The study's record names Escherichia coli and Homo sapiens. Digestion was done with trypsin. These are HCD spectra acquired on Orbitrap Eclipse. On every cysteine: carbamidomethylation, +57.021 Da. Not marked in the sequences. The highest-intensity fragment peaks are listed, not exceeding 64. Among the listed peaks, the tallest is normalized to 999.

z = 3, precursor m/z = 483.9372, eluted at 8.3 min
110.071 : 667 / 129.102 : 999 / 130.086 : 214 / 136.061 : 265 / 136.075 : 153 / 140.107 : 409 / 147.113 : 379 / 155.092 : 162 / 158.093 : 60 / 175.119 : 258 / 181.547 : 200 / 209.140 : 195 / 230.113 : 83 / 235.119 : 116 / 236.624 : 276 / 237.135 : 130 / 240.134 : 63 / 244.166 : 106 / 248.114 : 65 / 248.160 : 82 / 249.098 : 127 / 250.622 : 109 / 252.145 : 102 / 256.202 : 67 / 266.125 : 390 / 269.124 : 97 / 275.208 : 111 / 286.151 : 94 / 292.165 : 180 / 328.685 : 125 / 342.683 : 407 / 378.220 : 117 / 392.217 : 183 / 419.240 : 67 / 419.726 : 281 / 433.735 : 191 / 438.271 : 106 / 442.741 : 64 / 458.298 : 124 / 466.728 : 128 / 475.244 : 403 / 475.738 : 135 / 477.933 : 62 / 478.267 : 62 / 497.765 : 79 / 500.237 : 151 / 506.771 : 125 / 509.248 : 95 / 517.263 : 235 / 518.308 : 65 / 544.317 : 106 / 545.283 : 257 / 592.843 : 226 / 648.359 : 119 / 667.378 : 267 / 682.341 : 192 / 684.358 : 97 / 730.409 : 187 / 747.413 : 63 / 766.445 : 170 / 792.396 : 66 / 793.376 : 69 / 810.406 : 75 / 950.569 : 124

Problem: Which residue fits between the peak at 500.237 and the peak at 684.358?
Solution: Spacing 184.121 -> lysine (K) with propionylation, residue mass 184.121.

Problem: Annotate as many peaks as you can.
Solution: Imm-H at 110.071; y1-H2O at 129.102; y1-NH3 at 130.086; Imm-Y at 136.075; y1 at 147.113; int TQ at 230.113; int PH at 235.119; b2-H2O at 248.114; b2-NH3 at 249.098; b4++ at 250.622; b2 at 266.125; y2 at 275.208; int YK at 292.165; b5++ at 342.683; b6++ at 392.217; int PHK[Propionyl] at 419.240; b7-H2O++ at 433.735; y3 at 438.271; b7++ at 442.741; precursor-H2O+++ at 477.933; precursor-H2O+++ iso1 at 478.267; b8-H2O++ at 497.765; b4 at 500.237; b8++ at 506.771; int PHK[Propionyl]V at 518.308; y8++ at 544.317; y9++ at 592.843; y10-NH3++ at 648.359; y5 at 667.378; b5 at 684.358; int PHK[Propionyl]VTQ at 747.413; y6 at 766.445; y7 at 950.569

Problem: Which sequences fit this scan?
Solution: HQPHK[Propionyl]VTQYKK
Est. probability: 90%

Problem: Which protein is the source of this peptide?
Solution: Large ribosomal subunit protein eL42 (RPL36A, P83881, Homo sapiens), residues 18 to 28; the same sequence is also encoded elsewhere (other genes: 1).

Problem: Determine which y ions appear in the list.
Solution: y1, y2, y3, y5, y6, y7, y8 and y9.

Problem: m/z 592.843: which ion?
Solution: The annotation at m/z 592.843 is y9++, which stands for the last 9 residues (PHKVTQYKK), charge 2+.

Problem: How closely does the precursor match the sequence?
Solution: Theory gives m/z 483.9369; the error is then +0.6 ppm.